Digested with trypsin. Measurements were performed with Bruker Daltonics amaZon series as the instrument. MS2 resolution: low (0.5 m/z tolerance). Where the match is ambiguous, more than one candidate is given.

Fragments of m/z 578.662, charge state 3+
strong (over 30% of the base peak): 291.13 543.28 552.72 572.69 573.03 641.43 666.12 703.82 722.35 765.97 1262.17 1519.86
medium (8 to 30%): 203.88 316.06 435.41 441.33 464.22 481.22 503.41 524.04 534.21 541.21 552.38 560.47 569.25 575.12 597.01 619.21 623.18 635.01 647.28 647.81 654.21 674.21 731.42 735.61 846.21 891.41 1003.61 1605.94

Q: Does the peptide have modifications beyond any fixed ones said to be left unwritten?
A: No modification to report.

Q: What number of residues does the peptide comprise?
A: The peptide has 17 residues.

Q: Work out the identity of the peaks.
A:
y2 +GK: 203.88
y3 +S: 291.13
y5 +VL: 503.41
y7++ +GA: 316.06
y12++: 597.01
y13++ +T: 647.81
y14++ +I: 703.82
y15 +L: 1519.86
b4: 441.33
b6 +TV: 641.43
b10++: 552.72
b13++ +GAV: 666.12
b14++ +L: 722.35
b15++ +S: 765.97
b10-H2O++: 543.28
precursor-H2O+++: 572.69

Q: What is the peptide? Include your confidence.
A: VDLITVFESVGAVLSGK (almost certain)

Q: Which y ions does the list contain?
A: y2, y3, y5, y7, y12, y13, y14 and y15.

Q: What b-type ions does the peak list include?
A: b4, b6, b10, b13, b14 and b15.

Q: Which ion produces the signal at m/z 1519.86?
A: For m/z 1519.86, the assignment is y15: the last 15 residues (LITVFESVGAVLSGK), charge 1+.

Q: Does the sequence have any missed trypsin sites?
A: Missed sites: 0.